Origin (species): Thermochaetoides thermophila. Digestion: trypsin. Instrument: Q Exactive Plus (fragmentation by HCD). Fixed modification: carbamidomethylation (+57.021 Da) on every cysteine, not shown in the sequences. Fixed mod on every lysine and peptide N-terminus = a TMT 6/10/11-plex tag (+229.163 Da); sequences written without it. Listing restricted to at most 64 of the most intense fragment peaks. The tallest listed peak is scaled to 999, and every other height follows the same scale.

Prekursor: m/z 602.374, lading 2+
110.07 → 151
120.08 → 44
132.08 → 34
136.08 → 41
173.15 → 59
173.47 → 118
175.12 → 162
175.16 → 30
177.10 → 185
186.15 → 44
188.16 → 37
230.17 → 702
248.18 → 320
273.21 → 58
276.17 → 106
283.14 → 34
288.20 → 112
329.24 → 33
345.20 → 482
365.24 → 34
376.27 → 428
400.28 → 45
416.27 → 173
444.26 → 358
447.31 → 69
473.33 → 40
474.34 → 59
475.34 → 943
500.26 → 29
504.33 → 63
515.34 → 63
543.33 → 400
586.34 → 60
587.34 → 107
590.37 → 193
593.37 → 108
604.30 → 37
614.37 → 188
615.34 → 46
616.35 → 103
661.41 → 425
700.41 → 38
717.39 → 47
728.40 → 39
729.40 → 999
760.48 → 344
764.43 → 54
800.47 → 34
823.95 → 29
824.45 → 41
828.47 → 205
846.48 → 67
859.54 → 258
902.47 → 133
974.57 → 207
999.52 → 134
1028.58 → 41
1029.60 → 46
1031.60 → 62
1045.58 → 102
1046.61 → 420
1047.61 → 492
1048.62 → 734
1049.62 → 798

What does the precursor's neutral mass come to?
Evaluating 2 × (m/z − 1.00728) gives 1202.733 Da.

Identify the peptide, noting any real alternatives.
DVVADVK [90%]

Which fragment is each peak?
| m/z | ion |
|---|---|
| 230.17 | cleaved tag |
| 345.20 | b1 |
| 376.27 | y1 |
| 416.27 | a2 |
| 444.26 | b2 |
| 475.34 | y2 |
| 515.34 | a3 |
| 543.33 | b3 |
| 590.37 | y3 |
| 593.37 | prec-H2O++ |
| 614.37 | b4 |
| 661.41 | y4 |
| 729.40 | b5 |
| 760.48 | y5 |
| 800.47 | a6 |
| 828.47 | b6 |
| 859.54 | y6 |

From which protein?
RNA helicase (CTHT_0023700, G0S512, Chaetomium thermophilum), residues 600 to 606.

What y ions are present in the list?
y1, y2, y3, y4, y5 and y6.

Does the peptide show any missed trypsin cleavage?
None.